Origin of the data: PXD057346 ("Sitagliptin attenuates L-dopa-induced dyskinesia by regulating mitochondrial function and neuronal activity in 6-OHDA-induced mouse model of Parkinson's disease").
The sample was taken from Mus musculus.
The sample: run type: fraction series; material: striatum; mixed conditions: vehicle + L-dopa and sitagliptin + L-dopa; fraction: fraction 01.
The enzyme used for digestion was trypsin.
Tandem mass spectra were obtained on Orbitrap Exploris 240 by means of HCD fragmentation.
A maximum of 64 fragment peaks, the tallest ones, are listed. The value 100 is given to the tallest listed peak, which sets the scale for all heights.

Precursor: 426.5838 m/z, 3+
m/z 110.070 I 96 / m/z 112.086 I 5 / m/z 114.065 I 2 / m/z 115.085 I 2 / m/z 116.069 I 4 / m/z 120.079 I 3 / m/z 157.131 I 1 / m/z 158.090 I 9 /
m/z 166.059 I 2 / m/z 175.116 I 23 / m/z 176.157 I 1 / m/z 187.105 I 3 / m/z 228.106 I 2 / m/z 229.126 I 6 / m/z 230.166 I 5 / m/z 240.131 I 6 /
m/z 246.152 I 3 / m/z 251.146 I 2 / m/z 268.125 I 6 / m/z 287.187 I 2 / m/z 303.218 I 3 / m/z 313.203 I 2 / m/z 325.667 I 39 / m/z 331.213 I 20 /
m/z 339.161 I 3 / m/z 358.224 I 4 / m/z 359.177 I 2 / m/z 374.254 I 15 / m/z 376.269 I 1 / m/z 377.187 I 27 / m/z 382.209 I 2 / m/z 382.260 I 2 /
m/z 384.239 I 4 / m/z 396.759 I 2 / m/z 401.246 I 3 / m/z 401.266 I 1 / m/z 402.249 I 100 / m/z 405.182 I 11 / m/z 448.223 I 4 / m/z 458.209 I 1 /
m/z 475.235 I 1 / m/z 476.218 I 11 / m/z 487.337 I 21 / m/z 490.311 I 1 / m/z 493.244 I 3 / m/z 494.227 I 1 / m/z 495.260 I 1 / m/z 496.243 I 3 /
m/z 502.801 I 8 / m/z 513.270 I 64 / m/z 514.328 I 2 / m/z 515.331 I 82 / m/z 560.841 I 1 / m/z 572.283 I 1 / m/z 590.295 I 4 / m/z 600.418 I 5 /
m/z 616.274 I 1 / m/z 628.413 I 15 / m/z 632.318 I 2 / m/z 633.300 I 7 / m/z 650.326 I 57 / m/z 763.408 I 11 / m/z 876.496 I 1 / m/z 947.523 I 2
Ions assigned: 402.249 b2 | 110.070 immonium H | 515.331 b3 | 513.270 y5 | 650.326 y6 | 325.667 y6^2 | 175.116 y1 | 487.337 a3 | 331.213 b1 | 628.413 b4 | 374.254 a2 | 763.408 y7 | 405.182 int IHD[Dehydrated]G | 158.090 y1-NH3 | 633.300 y6-NH3 | 268.125 int D[Dehydrated]GL | 229.126 y2-NH3 | 230.166 whole tag | 600.418 a4 | 112.086 immonium R-NH3 | 384.239 b2-H2O | 339.161 int D[Dehydrated]GLA | 246.152 y2 | 303.218 a1 | 496.243 y5-NH3 | 382.209 y7^2 | 251.146 int IH | 632.318 y6-H2O | 947.523 y9 | 495.260 y5-H2O | 876.496 y8
Proposed peptide: [TMT6plex]-TALIHD[Dehydrated]GLAR
Reliability: 85%
Mass error: -12.4 ppm
Matched intensity: 85%
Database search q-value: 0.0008
Protein's organism: Mus musculus
Measured neutral mass: 1276.730 Da